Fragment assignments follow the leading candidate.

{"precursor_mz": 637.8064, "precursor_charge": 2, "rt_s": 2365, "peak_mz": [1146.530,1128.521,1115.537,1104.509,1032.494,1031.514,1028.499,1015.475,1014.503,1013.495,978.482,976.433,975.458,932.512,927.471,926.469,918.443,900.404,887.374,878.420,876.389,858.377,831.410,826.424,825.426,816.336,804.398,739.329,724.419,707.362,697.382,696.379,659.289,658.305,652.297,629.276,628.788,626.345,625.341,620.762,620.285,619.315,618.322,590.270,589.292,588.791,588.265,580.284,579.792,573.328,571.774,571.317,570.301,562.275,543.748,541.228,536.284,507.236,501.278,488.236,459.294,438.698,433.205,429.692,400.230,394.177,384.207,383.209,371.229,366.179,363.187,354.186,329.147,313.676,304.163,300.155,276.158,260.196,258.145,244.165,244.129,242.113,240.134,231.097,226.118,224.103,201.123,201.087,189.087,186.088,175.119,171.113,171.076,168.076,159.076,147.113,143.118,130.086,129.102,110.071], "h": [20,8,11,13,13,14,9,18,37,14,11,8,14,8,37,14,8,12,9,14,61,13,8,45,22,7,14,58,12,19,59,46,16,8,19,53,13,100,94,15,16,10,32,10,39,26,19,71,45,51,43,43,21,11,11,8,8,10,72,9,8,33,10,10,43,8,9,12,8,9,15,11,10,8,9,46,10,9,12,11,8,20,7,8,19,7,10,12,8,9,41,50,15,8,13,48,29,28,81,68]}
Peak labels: 110.071 = H immonium, 129.102 = y1-H2O, 130.086 = y1-NH3, 143.118 = a2, 147.113 = y1, 171.113 = b2, 258.145 = y2-H2O, 276.158 = y2, 300.155 = b3, 363.187 = y3, 366.179 = internal-EVH, 429.692 = y8-H2O^2, 438.698 = y8^2, 488.236 = y9^2, 536.284 = b5, 543.748 = y10-H2O^2, 652.297 = y6, 739.329 = y7, 858.377 = y8-H2O, 876.389 = y8, 975.458 = y9, 1104.509 = y10
Best candidate: VAEVHSGTMSEK
Conf.: near certain, 99%
Matched intensity: 28% | Observed mass: 1273.598 Da | Residues whose order the peaks leave open: V1-A2, G7-M9
Probable second peptide in the scan: QDNNWGKEER/2 at m/z 638.29, with 175.119 = y1, 304.163 = y2, 433.205 = y3, 618.322 = y5, 804.398 = y6, 918.443 = y7

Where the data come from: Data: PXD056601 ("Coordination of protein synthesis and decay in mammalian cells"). The sample derives from Mus musculus. The study asks how changes in global protein synthesis rates alter protein degradation and dilution rates in mammalian cells. It combines live-cell imaging and modelling with label-free proteomics of mouse fibroblasts (NIH/3T3) and mouse embryonic stem cells (CGR8) treated with cycloheximide or DMSO vehicle. The proteins underwent trypsin digestion. Peptides were fragmented with HCD and the spectra were recorded on Orbitrap Exploris 480.